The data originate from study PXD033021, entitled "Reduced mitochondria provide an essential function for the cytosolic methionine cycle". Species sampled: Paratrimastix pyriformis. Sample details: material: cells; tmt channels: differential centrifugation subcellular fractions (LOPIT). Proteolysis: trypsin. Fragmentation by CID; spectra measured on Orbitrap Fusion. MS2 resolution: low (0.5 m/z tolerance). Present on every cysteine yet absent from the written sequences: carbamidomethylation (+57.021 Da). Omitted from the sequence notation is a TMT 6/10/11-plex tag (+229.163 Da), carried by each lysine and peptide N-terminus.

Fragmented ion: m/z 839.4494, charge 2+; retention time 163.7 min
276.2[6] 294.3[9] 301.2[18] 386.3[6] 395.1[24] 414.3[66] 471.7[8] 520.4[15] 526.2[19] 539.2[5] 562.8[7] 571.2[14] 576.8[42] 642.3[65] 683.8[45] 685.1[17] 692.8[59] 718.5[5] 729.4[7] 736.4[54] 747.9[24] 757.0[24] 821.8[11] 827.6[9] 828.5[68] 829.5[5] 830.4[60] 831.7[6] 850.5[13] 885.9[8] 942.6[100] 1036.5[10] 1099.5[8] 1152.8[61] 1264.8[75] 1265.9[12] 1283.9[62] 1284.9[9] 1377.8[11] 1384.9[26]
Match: ALPMSVNPIMTQF
Assignment confidence: very high, 99%
Modified residues: only the fixed ones; Chemical formula: C73[13C]4H125N16[15N]O20S2; Calculated monoisotopic mass: 1676.8833 Da; Precursor mass error: +0.6 ppm; Bonds covered: 9 of 12; Protein match: Ribosome production factor 1 (PAPYR_6219, A0ABQ8UI52); Measured neutral mass: 1676.884 Da; Termini: one end was not made by the enzyme; Order not shown by the fragments: P3-M4, P8-I9, Q12-F13
Identified fragments:
  942.6 b7+
  1264.8 y11+
  828.5 b6+
  414.3 b2+
  642.3 b4+
  1283.9 b10+
  1152.8 b9+
  830.4 precursor-H2O++
  736.4 y6+
  1384.9 b11+
  395.1 y3+
  526.2 y4+
  301.2 b1+
  850.5 y7+
  1265.9 y11+ isotope
  1377.8 y12+
  1036.5 y9+
  294.3 y2+
  1284.9 b10+ isotope
  729.4 b5+
  386.3 a2+
  276.2 y2-H2O+
  829.5 b6+ isotope
  718.5 y6-H2O+